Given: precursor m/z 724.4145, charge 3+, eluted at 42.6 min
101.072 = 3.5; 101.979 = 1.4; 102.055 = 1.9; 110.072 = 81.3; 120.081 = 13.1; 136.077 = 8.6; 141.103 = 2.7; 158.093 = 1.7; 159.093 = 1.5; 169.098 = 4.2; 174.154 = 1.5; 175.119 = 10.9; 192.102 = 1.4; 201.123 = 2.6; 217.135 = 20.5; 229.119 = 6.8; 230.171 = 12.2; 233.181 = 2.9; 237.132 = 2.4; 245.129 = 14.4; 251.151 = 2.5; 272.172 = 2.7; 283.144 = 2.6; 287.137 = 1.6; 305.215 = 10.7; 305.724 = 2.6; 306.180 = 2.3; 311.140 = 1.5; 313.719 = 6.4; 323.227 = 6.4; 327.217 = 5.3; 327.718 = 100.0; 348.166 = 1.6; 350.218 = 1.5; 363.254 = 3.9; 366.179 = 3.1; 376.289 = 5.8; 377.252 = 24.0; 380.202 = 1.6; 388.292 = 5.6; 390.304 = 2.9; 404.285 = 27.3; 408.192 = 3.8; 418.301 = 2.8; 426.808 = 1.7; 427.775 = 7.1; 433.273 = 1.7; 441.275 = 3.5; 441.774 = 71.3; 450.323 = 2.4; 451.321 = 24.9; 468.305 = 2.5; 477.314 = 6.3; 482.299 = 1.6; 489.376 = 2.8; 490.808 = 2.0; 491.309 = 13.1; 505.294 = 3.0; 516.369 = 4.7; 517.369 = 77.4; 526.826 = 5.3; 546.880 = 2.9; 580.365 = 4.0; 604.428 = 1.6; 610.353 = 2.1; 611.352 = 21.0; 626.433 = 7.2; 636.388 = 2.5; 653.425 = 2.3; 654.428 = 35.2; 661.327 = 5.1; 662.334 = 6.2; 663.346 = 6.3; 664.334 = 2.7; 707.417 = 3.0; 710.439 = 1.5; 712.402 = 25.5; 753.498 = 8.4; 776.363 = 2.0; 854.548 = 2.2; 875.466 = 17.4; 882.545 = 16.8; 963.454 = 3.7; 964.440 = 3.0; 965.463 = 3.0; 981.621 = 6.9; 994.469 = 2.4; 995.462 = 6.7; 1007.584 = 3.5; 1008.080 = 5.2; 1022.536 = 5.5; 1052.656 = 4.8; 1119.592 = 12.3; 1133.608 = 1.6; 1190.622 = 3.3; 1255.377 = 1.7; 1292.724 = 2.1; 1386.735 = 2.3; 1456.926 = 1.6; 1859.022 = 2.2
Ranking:
#1 (+304.21)-VIHVEVAPFYTC(+57.02)K(+304.21) 99%
Mods: a TMTpro tag on the N-terminus, carbamidomethylation on C12 and a TMTpro tag on K13; Elemental formula: C89[13C]14H161N19[15N]4O25S; Intensity explained: 77%; Backbone bonds with an ion: 12 of 12; Measured neutral mass: 2170.222 Da
Identified fragments: 451.321 -> y1, 611.352 -> y2, 306.180 -> y2^2+, 712.402 -> y3, 875.466 -> y4, 1022.536 -> y5, 1119.592 -> y6, 1190.622 -> y7, 404.285 -> b1, 517.369 -> b2, 654.428 -> b3, 327.718 -> b3^2+, 753.498 -> b4, 377.252 -> b4^2+, 882.545 -> b5, 441.774 -> b5^2+, 491.309 -> b6^2+, 1052.656 -> b7, 526.826 -> b7^2+, 482.299 -> b6-H2O^2+, 376.289 -> a1, 489.376 -> a2, 626.433 -> a3, 854.548 -> a5, 141.103 -> int AP-CO, 169.098 -> int AP, 201.123 -> int VE-CO, 217.135 -> int PF-CO, 229.119 -> int VE, 245.129 -> int PF, 251.151 -> int IH, 283.144 -> int FY-CO, 311.140 -> int FY, 348.166 -> int HVE-H2O, 350.218 -> int IHV, 366.179 -> int HVE, 408.192 -> int PFY, 102.055 -> imm E, 110.072 -> imm H, 120.081 -> imm F, 136.077 -> imm Y, 305.215 -> cleaved tag

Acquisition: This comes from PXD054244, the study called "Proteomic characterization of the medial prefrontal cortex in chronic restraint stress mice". The material is from Mus musculus. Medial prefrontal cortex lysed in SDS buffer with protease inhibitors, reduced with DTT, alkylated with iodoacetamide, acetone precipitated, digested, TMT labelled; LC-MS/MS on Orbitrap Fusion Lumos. Sample details: material: medial prefrontal cortex. The protein sample was treated with trypsin for digestion. The instrument used was Orbitrap Fusion Lumos.